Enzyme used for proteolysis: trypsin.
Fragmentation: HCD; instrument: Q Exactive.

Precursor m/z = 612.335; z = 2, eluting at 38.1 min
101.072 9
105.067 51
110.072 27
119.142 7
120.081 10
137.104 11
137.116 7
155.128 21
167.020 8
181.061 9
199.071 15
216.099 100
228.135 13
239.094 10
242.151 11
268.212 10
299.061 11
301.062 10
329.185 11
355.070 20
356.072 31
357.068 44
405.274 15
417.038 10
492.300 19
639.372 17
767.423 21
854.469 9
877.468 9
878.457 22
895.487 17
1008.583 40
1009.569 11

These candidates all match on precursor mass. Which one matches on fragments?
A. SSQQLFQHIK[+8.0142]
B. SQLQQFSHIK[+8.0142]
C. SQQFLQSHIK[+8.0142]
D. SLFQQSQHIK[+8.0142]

(B)
Totals of matched b and y ions: 3 for A, 10 for B, 6 for C and 3 for D.

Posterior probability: 99%
Fragment matches: 101.072 imm. Q, 110.072 imm. H, 120.081 imm. F, 137.116 y1-H2O, 155.128 y1, 199.071 b2-NH3, 216.099 b2, 242.151 int. QL, 268.212 y2, 329.185 b3, 405.274 y3, 492.300 y4, 639.372 y5, 767.423 y6, 877.468 y7-H2O, 878.457 y7-NH3, 895.487 y7, 1008.583 y8